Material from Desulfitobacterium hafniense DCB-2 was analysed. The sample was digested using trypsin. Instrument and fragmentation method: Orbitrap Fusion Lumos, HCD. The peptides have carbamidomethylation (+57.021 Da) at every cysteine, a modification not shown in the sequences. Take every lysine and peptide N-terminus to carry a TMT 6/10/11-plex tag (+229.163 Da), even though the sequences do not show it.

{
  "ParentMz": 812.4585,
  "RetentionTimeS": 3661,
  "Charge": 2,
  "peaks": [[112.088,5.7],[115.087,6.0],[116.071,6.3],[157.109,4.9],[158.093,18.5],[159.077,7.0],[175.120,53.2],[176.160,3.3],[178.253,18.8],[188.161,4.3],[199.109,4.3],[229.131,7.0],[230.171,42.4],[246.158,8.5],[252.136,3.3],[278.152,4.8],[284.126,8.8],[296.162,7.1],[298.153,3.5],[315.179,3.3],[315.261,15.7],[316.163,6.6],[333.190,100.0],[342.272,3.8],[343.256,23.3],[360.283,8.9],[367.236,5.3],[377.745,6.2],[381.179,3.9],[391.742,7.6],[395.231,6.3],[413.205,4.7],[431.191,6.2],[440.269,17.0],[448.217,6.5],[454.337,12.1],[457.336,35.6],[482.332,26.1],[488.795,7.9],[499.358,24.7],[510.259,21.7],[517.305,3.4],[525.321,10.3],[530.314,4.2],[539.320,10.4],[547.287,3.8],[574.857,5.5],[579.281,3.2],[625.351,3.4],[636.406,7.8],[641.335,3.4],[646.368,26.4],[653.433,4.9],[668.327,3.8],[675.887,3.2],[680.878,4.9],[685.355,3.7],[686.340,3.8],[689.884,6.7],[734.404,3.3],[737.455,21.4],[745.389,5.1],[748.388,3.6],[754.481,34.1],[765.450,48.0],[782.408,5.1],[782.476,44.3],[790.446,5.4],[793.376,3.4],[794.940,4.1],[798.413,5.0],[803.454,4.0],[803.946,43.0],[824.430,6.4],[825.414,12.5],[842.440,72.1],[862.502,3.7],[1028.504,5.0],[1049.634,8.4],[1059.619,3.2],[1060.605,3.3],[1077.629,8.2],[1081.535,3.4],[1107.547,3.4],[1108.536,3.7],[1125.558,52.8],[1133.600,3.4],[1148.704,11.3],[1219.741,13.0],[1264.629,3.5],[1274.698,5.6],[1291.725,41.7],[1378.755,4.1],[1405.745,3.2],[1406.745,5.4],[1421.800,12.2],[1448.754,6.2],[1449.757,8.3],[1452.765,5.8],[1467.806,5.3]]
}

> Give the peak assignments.
175.12 is y1 +R, 246.16 is y2 +A, 333.19 is y3 +S, 448.22 is y4 +D, 547.29 is y5 +V, 745.39 is y7 +PT, 842.44 is y8 +P, 1028.50 is y10 +GE, 1125.56 is y11 +P, 641.34 is y12^2 +R, 343.26 is b1 +L, 499.36 is b2 +R, 653.43 is b4 +PG, 782.48 is b5 +E, 440.27 is b6^2 +P, 488.80 is b7^2 +P, 1077.63 is b8 +T, 539.32 is b8^2, 1291.73 is b10 +VD, 646.37 is b10^2, 1378.76 is b11 +S, 689.88 is b11^2, 157.11 is y1-H2O, 158.09 is y1-NH3, 229.13 is y2-NH3, 315.18 is y3-H2O, 316.16 is y3-NH3, 431.19 is y4-NH3, 824.43 is y8-H2O, 825.41 is y8-NH3, 1107.55 is y11-H2O, 1108.54 is y11-NH3, 1264.63 is y12-NH3, 482.33 is b2-NH3, 636.41 is b4-NH3, 765.45 is b5-NH3, 862.50 is b6-NH3, 1059.62 is b8-H2O, 1060.61 is b8-NH3, 530.31 is b8-H2O^2, 1274.70 is b10-NH3, 680.88 is b11-H2O^2, 315.26 is a1, 754.48 is a5, 1049.63 is a8, 803.45 is prec-H2O^2, 803.95 is prec-NH3^2, 159.08 is SA internal, 199.11 is PT internal, 278.15 is PPT-H2O internal, 284.13 is PGE internal, 296.16 is PPT internal, 381.18 is PGEP internal, 395.23 is PPTV internal, 413.21 is PTVD internal, 510.26 is PPTVD internal, 579.28 is PGEPPT internal, 112.09 is imm. R-NH3, 230.17 is whole tag

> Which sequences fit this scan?
LRPGEPPTVDSAR (high)